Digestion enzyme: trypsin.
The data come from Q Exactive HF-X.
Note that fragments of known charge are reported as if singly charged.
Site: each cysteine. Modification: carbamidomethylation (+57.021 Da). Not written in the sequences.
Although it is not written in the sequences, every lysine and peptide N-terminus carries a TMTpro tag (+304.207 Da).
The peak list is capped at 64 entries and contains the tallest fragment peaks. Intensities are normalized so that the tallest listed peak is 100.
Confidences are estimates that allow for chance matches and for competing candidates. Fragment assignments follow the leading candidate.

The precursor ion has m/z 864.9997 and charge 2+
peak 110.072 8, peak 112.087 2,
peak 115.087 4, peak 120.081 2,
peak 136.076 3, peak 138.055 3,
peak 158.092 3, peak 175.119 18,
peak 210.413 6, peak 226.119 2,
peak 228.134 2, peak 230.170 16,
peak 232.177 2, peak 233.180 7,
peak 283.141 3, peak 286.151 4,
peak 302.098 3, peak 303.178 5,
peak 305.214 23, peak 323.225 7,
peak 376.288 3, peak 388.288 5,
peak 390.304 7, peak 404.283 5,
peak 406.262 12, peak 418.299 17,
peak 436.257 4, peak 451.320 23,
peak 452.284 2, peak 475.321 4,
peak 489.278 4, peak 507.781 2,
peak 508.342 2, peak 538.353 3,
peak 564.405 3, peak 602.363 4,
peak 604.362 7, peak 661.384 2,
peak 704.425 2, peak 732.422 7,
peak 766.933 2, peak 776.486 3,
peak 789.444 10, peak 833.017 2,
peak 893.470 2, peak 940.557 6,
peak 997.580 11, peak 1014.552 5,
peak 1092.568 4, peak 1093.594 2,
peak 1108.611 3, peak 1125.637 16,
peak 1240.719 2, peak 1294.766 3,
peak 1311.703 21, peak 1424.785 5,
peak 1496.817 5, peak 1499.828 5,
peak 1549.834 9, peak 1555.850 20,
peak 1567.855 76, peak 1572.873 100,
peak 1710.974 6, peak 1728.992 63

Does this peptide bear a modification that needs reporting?
The answer is no.

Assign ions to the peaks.
175.119 y(1) +R; 303.178 y(2) +Q; 489.278 y(4) +SV; 602.363 y(5) +L; 940.557 y(8) +PQI; 997.580 y(9) +G; 1125.637 y(10) +Q; 1311.703 y(12) +GE; 418.299 b(1) +L; 475.321 b(2) +G; 604.362 b(3) +E; 732.422 b(4) +Q; 789.444 b(5) +G; 1014.552 b(7) +PQ; 1240.719 b(9) +IL; 158.092 y(1)-17; 286.151 y(2)-17; 1108.611 y(10)-17; 390.304 a(1); 704.425 a(4); 1728.992 parent; 283.141 int. QGP; 452.284 int. PQIL; 112.087 imm(R-17); 305.214 cleaved tag

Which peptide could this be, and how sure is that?
LGEQGPQILSVQR
Confidence in the match: secure

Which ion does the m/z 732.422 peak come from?
The annotation at m/z 732.422 is b(4), which stands for the first 4 residues (LGEQ), charge 1+.